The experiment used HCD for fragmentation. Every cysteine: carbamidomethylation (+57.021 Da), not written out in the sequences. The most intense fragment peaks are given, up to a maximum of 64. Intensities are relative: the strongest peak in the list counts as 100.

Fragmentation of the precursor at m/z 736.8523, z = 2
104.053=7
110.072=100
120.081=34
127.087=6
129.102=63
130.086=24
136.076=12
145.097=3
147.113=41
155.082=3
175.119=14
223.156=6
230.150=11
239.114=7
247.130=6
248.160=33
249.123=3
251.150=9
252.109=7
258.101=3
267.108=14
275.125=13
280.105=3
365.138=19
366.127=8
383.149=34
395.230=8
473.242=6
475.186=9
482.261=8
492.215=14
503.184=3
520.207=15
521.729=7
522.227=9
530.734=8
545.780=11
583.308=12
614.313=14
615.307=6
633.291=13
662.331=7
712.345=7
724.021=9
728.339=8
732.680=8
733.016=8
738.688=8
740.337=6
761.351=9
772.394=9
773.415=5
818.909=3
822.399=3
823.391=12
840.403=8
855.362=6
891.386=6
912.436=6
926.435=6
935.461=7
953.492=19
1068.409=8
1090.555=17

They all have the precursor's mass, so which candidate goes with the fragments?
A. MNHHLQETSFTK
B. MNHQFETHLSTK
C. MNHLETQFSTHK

Final answer: A, MNHHLQETSFTK. Matched b and y fragment ions: 15 for A, 6 for B and 5 for C.

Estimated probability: 99%
Identified fragments: 104.053 imm(M), 110.072 imm(H), 120.081 imm(F), 129.102 y1-H2O, 130.086 y1-NH3, 147.113 y1, 223.156 int(HL-CO), 230.150 y2-H2O, 247.130 int(HH-CO), 248.160 y2, 249.123 int(FT), 251.150 int(HL), 252.109 int(NH), 275.125 int(HH), 365.138 b3-H2O, 366.127 b3-NH3, 383.149 b3, 395.230 y3, 482.261 y4, 492.215 a4, 503.184 b4-NH3, 520.207 b4, 530.734 b9-H2O^2, 545.780 y9^2, 583.308 y5, 614.313 y10^2, 633.291 b5, 662.331 y11-H2O^2, 712.345 y6, 728.339 prec-NH3^2, 761.351 b6, 822.399 y7-H2O, 823.391 y7-NH3, 840.403 y7, 953.492 y8, 1090.555 y9